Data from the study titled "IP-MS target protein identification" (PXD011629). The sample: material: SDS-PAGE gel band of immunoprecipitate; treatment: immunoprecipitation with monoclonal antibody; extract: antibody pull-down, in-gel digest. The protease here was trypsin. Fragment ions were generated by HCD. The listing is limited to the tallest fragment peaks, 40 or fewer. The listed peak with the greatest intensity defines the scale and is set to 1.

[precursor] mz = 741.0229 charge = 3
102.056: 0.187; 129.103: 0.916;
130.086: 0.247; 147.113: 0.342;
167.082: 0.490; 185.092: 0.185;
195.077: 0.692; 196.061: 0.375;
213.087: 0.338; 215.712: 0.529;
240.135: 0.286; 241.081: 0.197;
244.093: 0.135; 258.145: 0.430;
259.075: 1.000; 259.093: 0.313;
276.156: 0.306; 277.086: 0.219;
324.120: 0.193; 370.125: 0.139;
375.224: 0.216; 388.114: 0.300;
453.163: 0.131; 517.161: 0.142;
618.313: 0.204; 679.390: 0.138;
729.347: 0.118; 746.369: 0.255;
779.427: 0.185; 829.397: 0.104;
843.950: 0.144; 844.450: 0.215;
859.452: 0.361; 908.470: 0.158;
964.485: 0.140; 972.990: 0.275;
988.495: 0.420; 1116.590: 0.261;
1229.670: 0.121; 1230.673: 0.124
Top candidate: EM[Oxidation]EEEAEKLKELQNEVEK
ID confidence: 99%
Modified residues: oxidation on M2
Elemental formula: C92H153N23O38S
Error: +0.1 ppm
Bonds covered: 14 of 17
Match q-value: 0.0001
Precursor neutral mass: 2220.047 Da
Peak annotations:
102.056: 0.187 a1+; 129.103: 0.916 y1-H2O+;
130.086: 0.247 y1-NH3+; 147.113: 0.342 y1+;
167.082: 0.490 ?; 185.092: 0.185 ?;
195.077: 0.692 ?; 196.061: 0.375 ?;
213.087: 0.338 b2-CH4SO+; 215.712: 0.529 ?;
240.135: 0.286 ?; 241.081: 0.197 internal-EE-H2O;
244.093: 0.135 internal-NE; 258.145: 0.430 y2-H2O+;
259.075: 1.000 b2-H2O+; 259.093: 0.313 internal-EE;
276.156: 0.306 y2+; 277.086: 0.219 b2+;
324.120: 0.193 ?; 370.125: 0.139 ?;
375.224: 0.216 y3+; 388.114: 0.300 b3-H2O+;
453.163: 0.131 ?; 517.161: 0.142 b4-H2O+;
618.313: 0.204 y5+; 679.390: 0.138 y11++;
729.347: 0.118 y6-NH3+; 746.369: 0.255 y6+;
779.427: 0.185 y13++; 829.397: 0.104 ?;
843.950: 0.144 y14++; 844.450: 0.215 y14++ isotope;
859.452: 0.361 y7+; 908.470: 0.158 y15++;
964.485: 0.140 y16-NH3++; 972.990: 0.275 y16++;
988.495: 0.420 y8+; 1116.590: 0.261 y9+;
1229.670: 0.121 y10+; 1230.673: 0.124 y10+ isotope